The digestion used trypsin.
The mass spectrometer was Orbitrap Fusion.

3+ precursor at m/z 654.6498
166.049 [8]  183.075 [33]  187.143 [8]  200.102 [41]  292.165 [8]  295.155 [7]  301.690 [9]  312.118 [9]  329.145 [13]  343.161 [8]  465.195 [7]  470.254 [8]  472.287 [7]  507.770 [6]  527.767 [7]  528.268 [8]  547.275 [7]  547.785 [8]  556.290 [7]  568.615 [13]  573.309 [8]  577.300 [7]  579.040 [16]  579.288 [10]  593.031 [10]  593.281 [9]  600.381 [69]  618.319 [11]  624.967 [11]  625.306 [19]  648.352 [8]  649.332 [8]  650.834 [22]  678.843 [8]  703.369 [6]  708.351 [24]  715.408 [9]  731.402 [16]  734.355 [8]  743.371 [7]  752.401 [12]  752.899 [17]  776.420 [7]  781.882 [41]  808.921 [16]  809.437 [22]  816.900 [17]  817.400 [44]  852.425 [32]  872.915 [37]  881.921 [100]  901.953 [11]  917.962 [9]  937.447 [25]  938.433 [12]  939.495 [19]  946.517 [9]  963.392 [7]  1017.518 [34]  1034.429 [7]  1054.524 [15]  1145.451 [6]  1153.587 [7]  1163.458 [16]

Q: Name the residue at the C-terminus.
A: K (lysine).

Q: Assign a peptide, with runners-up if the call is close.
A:
1. AQEAFDFVDSHDPSIRK, probability 0.99

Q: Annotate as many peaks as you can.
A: 600.381 y5+ | 715.408 y6+ | 939.495 y8+ | 470.254 y8++ | 1054.524 y9+ | 527.767 y9++ | 1153.587 y10+ | 577.300 y10++ | 650.834 y11++ | 708.351 y12++ | 781.882 y13++ | 817.400 y14++ | 881.921 y15++ | 200.102 b2+ | 329.145 b3+ | 872.915 y15-H2O++ | 183.075 b2-NH3+ | 312.118 b3-NH3+ | 528.268 y9++ 13C

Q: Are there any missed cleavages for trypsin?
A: 1 skipped, after R16.

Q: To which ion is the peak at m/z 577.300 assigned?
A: m/z: 577.300 | Ion: y10++ | Description: the last 10 residues (VDSHDPSIRK), charge 2+

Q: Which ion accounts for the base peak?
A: That's y15++ at m/z 881.921, in other words the last 15 residues (EAFDFVDSHDPSIRK), charge 2+.

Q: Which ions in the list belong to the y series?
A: y5, y6, y8, y9, y10, y11, y12, y13, y14 and y15.